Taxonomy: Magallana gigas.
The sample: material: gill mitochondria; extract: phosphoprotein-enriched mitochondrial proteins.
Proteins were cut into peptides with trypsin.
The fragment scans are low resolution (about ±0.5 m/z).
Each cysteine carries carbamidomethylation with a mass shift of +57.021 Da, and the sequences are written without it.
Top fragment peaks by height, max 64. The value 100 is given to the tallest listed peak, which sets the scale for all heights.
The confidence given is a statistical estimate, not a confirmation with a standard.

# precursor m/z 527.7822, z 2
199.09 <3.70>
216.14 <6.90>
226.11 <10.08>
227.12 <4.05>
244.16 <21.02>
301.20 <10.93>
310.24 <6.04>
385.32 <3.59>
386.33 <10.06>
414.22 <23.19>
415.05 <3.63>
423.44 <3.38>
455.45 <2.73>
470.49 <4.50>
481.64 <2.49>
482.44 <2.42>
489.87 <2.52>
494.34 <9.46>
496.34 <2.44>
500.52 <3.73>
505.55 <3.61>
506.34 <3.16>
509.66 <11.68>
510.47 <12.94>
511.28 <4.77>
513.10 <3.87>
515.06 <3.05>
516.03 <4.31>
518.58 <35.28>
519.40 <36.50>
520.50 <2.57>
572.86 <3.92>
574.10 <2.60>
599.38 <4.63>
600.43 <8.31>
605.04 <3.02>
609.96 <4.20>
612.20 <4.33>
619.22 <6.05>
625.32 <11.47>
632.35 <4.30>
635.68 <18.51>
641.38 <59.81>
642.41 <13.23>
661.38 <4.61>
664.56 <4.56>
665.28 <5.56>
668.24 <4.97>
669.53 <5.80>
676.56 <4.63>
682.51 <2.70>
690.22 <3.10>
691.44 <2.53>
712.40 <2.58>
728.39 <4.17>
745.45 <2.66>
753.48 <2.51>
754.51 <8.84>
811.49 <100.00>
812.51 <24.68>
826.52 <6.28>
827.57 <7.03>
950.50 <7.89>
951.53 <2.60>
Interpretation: NEGIFALYK - 99%
Elemental formula: C50H75N11O14
Theoretical neutral mass: 1053.5495 Da
Mass error: +0.3 ppm
Stretches of unproven order: N1-E2, Y8-K9
Annotation: 811.49: y7, 641.38: y5, 518.58: p-H2O++, 812.51: y7 iso1, 414.22: b4, 244.16: b2, 642.41: y5 iso1, 301.20: b3, 226.11: b2-H2O, 494.34: y4, 754.51: y6, 216.14: a2, 310.24: y2, 632.35: b6, 728.39: b7-NH3, 415.05: b4 iso1, 423.44: y3, 745.45: b7